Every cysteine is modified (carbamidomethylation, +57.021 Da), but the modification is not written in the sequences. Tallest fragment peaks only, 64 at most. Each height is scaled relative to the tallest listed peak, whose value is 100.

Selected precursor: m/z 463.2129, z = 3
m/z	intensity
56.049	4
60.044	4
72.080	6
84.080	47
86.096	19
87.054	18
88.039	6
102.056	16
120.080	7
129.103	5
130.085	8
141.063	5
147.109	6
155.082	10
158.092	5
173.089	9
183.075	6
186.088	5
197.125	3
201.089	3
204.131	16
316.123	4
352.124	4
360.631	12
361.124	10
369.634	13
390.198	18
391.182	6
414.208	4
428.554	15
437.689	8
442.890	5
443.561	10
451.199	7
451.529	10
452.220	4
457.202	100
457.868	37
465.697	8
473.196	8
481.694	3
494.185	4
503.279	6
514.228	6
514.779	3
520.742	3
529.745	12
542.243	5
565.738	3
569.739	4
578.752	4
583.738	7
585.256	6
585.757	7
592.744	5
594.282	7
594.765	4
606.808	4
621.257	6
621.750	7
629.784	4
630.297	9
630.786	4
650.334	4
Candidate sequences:
#1 EAELAADFLGEGK + a potassium ion in place of a proton (+37.956 Da) (site open): high, 90%
Protein: HEAT repeat domain-containing protein (HFX_1018, I3R3C6); Position in protein: 401-413; Protein's organism: Haloferax mediterranei; Precursor neutral mass: 1386.617 Da
What each peak is: 84.080 imm. K-NH3; 86.096 imm. L/I; 102.056 a1; 120.080 imm. F; 129.103 y1-H2O; 130.085 y1-NH3; 173.089 a2; 183.075 b2-H2O; 201.089 b2; 204.131 y2; 390.198 y4; 437.689 y8^2+; 457.202 precursor-H2O^3+; 503.279 y5; 520.742 y10-H2O^2+; 529.745 y10^2+; 585.256 y11-H2O^2+; 585.757 y11-NH3^2+; 594.282 y11^2+; 629.784 y12^2+

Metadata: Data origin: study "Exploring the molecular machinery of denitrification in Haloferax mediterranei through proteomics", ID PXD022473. The biological material was derived from Haloferax mediterranei ATCC 33500. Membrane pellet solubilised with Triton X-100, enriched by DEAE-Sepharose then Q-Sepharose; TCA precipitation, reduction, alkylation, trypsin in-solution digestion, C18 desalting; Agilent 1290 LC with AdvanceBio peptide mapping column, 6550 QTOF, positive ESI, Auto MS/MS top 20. The sample was digested using trypsin. Ion dissociation was performed by CID.